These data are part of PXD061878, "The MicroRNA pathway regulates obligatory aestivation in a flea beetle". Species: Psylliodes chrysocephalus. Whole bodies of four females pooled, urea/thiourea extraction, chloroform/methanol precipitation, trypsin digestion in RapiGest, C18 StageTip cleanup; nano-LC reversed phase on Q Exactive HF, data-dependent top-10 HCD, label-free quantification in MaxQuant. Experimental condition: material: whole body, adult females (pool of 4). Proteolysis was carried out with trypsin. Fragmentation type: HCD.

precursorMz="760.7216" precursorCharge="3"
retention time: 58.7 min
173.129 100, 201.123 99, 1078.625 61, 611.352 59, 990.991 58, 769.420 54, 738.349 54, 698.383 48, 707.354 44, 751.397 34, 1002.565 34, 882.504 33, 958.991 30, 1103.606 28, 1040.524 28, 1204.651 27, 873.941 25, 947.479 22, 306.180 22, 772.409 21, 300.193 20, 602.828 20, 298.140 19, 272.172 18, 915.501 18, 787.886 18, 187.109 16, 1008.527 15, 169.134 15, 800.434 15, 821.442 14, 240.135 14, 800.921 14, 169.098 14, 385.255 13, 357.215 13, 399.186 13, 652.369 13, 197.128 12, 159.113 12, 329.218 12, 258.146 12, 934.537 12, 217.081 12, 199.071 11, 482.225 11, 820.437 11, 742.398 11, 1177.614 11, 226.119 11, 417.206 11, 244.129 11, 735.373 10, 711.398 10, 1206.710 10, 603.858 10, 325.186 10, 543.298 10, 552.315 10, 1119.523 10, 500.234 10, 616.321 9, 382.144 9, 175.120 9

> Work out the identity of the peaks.
173.129 → a2
201.123 → b2
1078.625 → y10
611.352 → y5
990.991 → y17++
769.420 → y7
698.383 → y6
882.504 → y8
958.991 → y17-CH4SO++
1040.524 → y18++
873.941 → y15++
947.479 → y16++
306.180 → y5++
300.193 → b3
272.172 → y2
187.109 → VS internal
1008.527 → y18-CH4SO++
169.134 → PV-CO internal
169.098 → VS-H2O internal
385.255 → y3
652.369 → y12-H2O++
197.128 → PV internal
159.113 → VS-CO internal
244.129 → DK internal
1206.710 → y11
603.858 → y11++
382.144 → SFM[+15.9949] internal
175.120 → y1

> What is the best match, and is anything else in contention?
SLVSFM[+15.9949]YDDKPVLASPEIPR, 0.99